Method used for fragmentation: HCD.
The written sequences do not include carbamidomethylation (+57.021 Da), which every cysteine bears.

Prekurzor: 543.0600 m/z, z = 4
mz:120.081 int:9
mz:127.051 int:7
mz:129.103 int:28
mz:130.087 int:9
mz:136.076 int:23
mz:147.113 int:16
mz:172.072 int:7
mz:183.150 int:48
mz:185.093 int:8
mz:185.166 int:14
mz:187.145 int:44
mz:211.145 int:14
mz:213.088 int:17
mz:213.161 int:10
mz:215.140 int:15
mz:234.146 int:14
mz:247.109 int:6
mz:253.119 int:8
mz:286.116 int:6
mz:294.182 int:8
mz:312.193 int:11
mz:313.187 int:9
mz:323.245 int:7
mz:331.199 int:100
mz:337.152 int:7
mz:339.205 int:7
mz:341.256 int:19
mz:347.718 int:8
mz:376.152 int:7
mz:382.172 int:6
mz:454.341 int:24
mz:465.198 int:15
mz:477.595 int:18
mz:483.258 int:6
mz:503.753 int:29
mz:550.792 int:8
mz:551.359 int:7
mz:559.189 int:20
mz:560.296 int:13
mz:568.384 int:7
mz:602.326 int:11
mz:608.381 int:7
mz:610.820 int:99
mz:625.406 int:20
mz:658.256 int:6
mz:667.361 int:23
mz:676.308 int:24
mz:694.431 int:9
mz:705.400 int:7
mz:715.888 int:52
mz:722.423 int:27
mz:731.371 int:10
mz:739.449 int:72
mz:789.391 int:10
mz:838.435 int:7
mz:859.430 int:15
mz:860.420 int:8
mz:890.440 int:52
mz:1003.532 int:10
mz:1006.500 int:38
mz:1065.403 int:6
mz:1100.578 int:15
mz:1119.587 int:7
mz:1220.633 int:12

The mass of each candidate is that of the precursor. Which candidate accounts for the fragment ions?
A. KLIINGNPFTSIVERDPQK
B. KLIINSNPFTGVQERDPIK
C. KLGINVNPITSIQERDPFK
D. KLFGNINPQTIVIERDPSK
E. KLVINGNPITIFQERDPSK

(E)
Matched ions (b and y): 1 for A, 1 for B, 11 for C, 5 for D and 20 for E.

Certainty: 0.90
Assigned peaks:
120.081: imm. F
129.103: y1-H2O
130.087: y1-NH3
147.113: y1
172.072: NG internal
183.150: PI-CO internal
185.093: PS internal
185.166: LV-CO internal
187.145: IT-CO internal
211.145: PI internal
213.088: DP internal
213.161: LV internal
215.140: IT internal
234.146: y2
286.116: NGN internal
294.182: PIT-H2O internal
312.193: PIT internal
313.187: y3-H2O
323.245: b3-H2O
331.199: y3
341.256: b3
454.341: b4
477.595: y12^3
503.753: y8^2
551.359: b5-NH3
560.296: y9^2
568.384: b5
602.326: y5
608.381: b6-NH3
610.820: y10^2
625.406: b6
667.361: y11^2
715.888: y12^2
722.423: b7-NH3
731.371: y6
739.449: b7
859.430: y7
1006.500: y8
1119.587: y9
1220.633: y10